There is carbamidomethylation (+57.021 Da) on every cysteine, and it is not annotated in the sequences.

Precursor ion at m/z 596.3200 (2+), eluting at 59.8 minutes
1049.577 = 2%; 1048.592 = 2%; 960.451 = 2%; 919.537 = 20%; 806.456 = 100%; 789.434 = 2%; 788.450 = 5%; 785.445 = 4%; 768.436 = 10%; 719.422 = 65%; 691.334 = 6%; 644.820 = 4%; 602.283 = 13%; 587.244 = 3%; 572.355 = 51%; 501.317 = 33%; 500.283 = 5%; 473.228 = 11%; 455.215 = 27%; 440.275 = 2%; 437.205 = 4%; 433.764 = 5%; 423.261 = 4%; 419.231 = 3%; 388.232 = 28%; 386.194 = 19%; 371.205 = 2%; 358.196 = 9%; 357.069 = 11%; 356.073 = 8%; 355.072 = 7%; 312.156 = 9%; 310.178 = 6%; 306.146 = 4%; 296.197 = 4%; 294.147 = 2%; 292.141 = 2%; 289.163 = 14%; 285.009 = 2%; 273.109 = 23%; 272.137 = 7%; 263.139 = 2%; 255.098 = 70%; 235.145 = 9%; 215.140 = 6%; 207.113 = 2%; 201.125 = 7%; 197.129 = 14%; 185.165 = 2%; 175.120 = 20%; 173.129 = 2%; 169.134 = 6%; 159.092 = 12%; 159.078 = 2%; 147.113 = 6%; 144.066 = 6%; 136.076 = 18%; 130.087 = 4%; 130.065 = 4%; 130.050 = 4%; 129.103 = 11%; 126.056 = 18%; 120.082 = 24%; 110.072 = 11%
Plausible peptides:
  [Acetyl]-TELSFALVNR	strong
Mods: acetylation on the N-terminus
Molecular formula: C53H86N14O17
Share of listed intensity explained: 72%
Bond coverage: 9 of 9
From protein: Bis(5'-adenosyl)-triphosphatase (FHIT, P49789)
Precursor neutral mass: 1190.625 Da
Residues whose order the peaks leave open: none
Identified fragments: 120.082 is F immonium | 144.066 is b1 | 173.129 is internal LS-CO | 175.120 is y1 | 201.125 is internal LS | 255.098 is b2-H2O | 272.137 is y2-NH3 | 273.109 is b2 | 289.163 is y2 | 306.146 is internal SFA | 358.196 is a3 | 371.205 is y3-NH3 | 386.194 is b3 | 388.232 is y3 | 419.231 is internal LSFA | 455.215 is b4-H2O | 473.228 is b4 | 501.317 is y4 | 572.355 is y5 | 602.283 is b5-H2O | 691.334 is b6 | 719.422 is y6 | 788.450 is y7-H2O | 789.434 is y7-NH3 | 806.456 is y7 | 919.537 is y8 | 1048.592 is y9

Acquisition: This one is from Homo sapiens. The protein sample was treated with trypsin for digestion. Fragmentation method: HCD.